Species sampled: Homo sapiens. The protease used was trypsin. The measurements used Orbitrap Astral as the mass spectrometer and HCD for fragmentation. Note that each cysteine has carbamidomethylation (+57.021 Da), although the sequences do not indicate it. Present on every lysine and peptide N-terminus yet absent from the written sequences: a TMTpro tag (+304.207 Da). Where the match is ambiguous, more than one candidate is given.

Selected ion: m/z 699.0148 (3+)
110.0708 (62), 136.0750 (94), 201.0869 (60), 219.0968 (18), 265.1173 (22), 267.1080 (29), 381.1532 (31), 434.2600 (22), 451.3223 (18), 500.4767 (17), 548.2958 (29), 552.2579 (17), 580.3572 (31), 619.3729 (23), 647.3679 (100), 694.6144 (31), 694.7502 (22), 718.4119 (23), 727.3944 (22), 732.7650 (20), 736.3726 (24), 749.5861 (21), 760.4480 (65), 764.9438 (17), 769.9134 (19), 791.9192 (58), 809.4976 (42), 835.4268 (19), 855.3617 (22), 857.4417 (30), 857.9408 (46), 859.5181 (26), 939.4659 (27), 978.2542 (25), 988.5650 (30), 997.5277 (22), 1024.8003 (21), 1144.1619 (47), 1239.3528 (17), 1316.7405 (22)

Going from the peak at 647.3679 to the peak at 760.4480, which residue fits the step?
Observed difference: 113.0801. Matching residue: leucine or isoleucine (L/I). Residue mass: 113.0841.

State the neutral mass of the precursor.
It is 2094.023 Da, since (m/z − 1.00728) × 3 gives that value.

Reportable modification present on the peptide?
No, there is none to report.

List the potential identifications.
ENVLVETLNHEMYEA
Match probability: 99%

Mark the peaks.
219.0968 y2
434.2600 b1
548.2958 b2
647.3679 b3
760.4480 b4
859.5181 b5
988.5650 b6
1316.7405 b9
727.3944 b10²⁺
791.9192 b11²⁺
857.4417 b12²⁺
201.0869 y2-H2O
381.1532 y6-H2O²⁺
619.3729 a3
267.1080 internal-HE
110.0708 imm(H)
136.0750 imm(Y)
857.9408 b12²⁺+i

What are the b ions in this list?
b1, b2, b3, b4, b5, b6, b9, b10, b11 and b12.